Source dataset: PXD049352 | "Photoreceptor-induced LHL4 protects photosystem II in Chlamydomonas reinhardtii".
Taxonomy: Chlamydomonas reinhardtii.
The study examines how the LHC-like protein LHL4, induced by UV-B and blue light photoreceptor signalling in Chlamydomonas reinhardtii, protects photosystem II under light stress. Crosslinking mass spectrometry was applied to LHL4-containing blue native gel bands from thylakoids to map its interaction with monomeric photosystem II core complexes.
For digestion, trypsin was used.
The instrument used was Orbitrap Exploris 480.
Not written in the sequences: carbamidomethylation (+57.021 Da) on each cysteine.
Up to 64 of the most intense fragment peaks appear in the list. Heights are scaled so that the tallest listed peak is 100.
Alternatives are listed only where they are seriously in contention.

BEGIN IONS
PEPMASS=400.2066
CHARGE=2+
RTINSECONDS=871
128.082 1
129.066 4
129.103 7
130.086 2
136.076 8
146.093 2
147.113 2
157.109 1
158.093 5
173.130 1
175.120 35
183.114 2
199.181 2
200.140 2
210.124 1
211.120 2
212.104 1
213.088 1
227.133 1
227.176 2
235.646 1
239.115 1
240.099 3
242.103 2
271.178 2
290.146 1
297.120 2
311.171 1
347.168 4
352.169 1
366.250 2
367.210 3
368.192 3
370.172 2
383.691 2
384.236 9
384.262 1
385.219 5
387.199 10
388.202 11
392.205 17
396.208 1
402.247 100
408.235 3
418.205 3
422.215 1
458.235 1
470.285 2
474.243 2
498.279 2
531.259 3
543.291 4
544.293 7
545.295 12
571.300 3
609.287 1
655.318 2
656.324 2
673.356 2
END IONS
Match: QQGVPDR
Est. probability: 95%
Precursor mass error: +0.3 ppm | Matched intensity: 20% | Bonds covered: 4 of 6 | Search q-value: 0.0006 | Protein: Phytoene dehydrogenase (PDS, Q6J213) | Location: 230-236 | Precursor neutral mass: 798.399 Da | Residues whose order the peaks leave open: G3-V4
Assigned peaks: 175.120: y1, 290.146: y2, 387.199: y3, 543.291: y5, 157.109: y1-H2O, 158.093: y1-NH3, 370.172: y3-NH3, 239.115: b2-H2O, 240.099: b2-NH3, 297.120: b3-NH3